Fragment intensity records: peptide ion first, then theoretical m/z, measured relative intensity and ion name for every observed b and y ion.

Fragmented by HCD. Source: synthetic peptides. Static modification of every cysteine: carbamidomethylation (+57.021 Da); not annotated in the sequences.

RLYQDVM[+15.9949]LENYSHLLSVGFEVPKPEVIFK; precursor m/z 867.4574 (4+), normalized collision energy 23
147.113 / 34 = y1
217.132 / 7 = b3^2
294.181 / 37 = y2
461.726 / 18 = b7^2
479.292 / 68 = y8^2
518.268 / 6 = b8^2
528.826 / 30 = y9^2
582.790 / 7 = b9^2
639.811 / 9 = b10^2
647.040 / 9 = y17^3
676.051 / 8 = y18^3
676.341 / 12 = b5
695.392 / 12 = y12^2
721.343 / 17 = b11^2
730.405 / 8 = y19^3
732.429 / 28 = y6
768.419 / 26 = y20^3
775.410 / 14 = b6
788.443 / 14 = y14^2
833.388 / 23 = b13^2
844.985 / 36 = y15^2
889.930 / 30 = b14^2
898.140 / 6 = y23^3
901.527 / 27 = y16^2
922.445 / 13 = b7
946.472 / 29 = b15^2
957.577 / 100 = y8
970.056 / 16 = y17^2
987.832 / 8 = b25^3
989.988 / 12 = b16^2
1013.572 / 38 = y18^2
1035.529 / 17 = b8
1039.522 / 22 = b17^2
1058.550 / 11 = b27^3
1068.033 / 31 = b18^2
1095.104 / 9 = y19^2
1107.572 / 11 = b28^3
1141.567 / 13 = b19^2
1152.125 / 10 = y20^2
1164.572 / 24 = b9
1206.089 / 61 = b20^2
1255.623 / 54 = b21^2
1389.778 / 5 = y12
1441.678 / 7 = b11

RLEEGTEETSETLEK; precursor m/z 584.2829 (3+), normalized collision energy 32
147.113 / 33 = y1
270.192 / 11 = b2
276.155 / 29 = y2
293.153 / 2 = b5^2
343.677 / 5 = b6^2
353.685 / 3 = y6^2
389.239 / 19 = y3
404.208 / 5 = y7^2
490.287 / 46 = y4
528.278 / 40 = b4
585.299 / 76 = b5
619.330 / 40 = y5
686.347 / 80 = b6
706.362 / 91 = y6
807.409 / 88 = y7
815.389 / 100 = b7
936.452 / 51 = y8
944.432 / 53 = b8
1065.495 / 11 = y9

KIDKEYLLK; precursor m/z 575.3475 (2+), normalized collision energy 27
147.113 / 40 = y1
242.186 / 14 = b2
260.197 / 26 = y2
357.213 / 16 = b3
373.281 / 6 = y3
445.753 / 8 = b7^2
454.758 / 4 = y7^2
485.308 / 6 = b4
502.295 / 10 = b8^2
511.300 / 21 = y8^2
536.344 / 13 = y4
614.351 / 6 = b5
665.387 / 12 = y5
777.414 / 7 = b6
793.482 / 25 = y6
890.498 / 39 = b7
908.509 / 100 = y7
1003.582 / 58 = b8
1021.593 / 68 = y8

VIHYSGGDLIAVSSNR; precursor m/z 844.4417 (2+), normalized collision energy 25
175.119 / 6 = y1
350.219 / 43 = b3
463.226 / 12 = y4
513.282 / 15 = b4
562.294 / 6 = y5
600.314 / 9 = b5
633.331 / 14 = y6
657.336 / 8 = b6
738.365 / 100 = y14^2
746.416 / 7 = y7
859.500 / 7 = y8
1031.548 / 8 = y10
1055.552 / 5 = b10
1088.569 / 19 = y11
1175.601 / 45 = y12
1225.658 / 8 = b12
1338.665 / 36 = y13

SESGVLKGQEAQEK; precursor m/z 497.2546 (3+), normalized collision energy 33
147.113 / 10 = y1
217.082 / 58 = b2
276.155 / 10 = y2
304.114 / 4 = b3
361.135 / 1 = b4
404.214 / 5 = y3
459.238 / 26 = y8^2
475.251 / 13 = y4
508.256 / 1 = b10^2
515.780 / 34 = y9^2
565.314 / 9 = y10^2
593.825 / 26 = y11^2
604.294 / 10 = y5
637.341 / 100 = y12^2
701.862 / 3 = y13^2
732.352 / 5 = y6
789.374 / 68 = y7
917.469 / 27 = y8
1030.553 / 11 = y9

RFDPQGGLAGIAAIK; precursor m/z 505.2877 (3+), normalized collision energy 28
147.113 / 6 = y1
210.106 / 1 = b3^2
258.181 / 2 = y5^2
258.632 / 2 = b4^2
260.197 / 6 = y2
286.692 / 1 = y6^2
304.177 / 4 = b2
322.211 / 12 = y7^2
322.661 / 22 = b5^2
331.234 / 8 = y3
351.172 / 35 = b6^2
378.753 / 6 = y8^2
379.683 / 33 = b7^2
402.271 / 18 = y4
407.263 / 1 = y9^2
419.204 / 54 = b3
435.774 / 1 = y10^2
436.225 / 11 = b8^2
471.743 / 5 = b9^2
500.254 / 3 = b10^2
515.355 / 9 = y5
516.257 / 7 = b4
548.330 / 8 = y12^2
556.796 / 2 = b11^2
572.377 / 94 = y6
592.315 / 2 = b12^2
627.833 / 1 = b13^2
643.414 / 100 = y7
644.315 / 19 = b5
701.337 / 10 = b6
756.498 / 11 = y8
758.358 / 82 = b7
813.519 / 10 = y9
870.541 / 34 = y10
871.442 / 18 = b8
942.479 / 1 = b9
998.599 / 1 = y11
999.501 / 3 = b10
1254.659 / 1 = b13

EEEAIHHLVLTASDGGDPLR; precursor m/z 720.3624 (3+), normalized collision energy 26
175.119 / 9 = y1
259.092 / 10 = b2
365.180 / 2 = y7^2
385.256 / 68 = y3
388.135 / 4 = b3
408.696 / 5 = y8^2
423.691 / 3 = b7^2
444.215 / 4 = y9^2
459.172 / 4 = b4
480.233 / 36 = b8^2
494.738 / 6 = y10^2
500.283 / 5 = y4
529.767 / 62 = b9^2
551.280 / 3 = y11^2
557.304 / 11 = y5
586.309 / 57 = b10^2
614.326 / 59 = y6
636.833 / 27 = b11^2
672.351 / 21 = b12^2
715.867 / 10 = b13^2
725.886 / 2 = y14^2
729.353 / 49 = y7
773.381 / 14 = b14^2
794.416 / 11 = y15^2
801.892 / 3 = b15^2
816.385 / 100 = y8
846.374 / 9 = b7
850.958 / 6 = y16^2
886.476 / 11 = y17^2
887.422 / 51 = y9
887.916 / 11 = b17^2
950.997 / 16 = y18^2
959.458 / 12 = b8
988.469 / 56 = y10
1058.526 / 19 = b9
1101.553 / 34 = y11
1171.611 / 11 = b10
1200.622 / 4 = y12
1313.706 / 3 = y13
1343.695 / 2 = b12

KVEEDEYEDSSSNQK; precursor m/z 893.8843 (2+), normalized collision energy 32
147.113 / 11 = y1
228.171 / 10 = b2
275.171 / 8 = y2
357.213 / 8 = b3
389.214 / 11 = y3
476.246 / 15 = y4
486.256 / 6 = b4
563.278 / 10 = y5
601.283 / 12 = b5
650.310 / 26 = y6
730.325 / 9 = b6
765.337 / 16 = y7
820.832 / 2 = b14^2
893.389 / 10 = b7
894.380 / 100 = y8
1022.431 / 10 = b8
1057.443 / 17 = y9
1137.458 / 12 = b9
1186.486 / 10 = y10
1224.490 / 5 = b10
1301.513 / 12 = y11
1311.522 / 3 = b11
1398.554 / 4 = b12
1430.555 / 10 = y12
1512.597 / 5 = b13
1559.598 / 20 = y13
1640.656 / 3 = b14
1658.666 / 7 = y14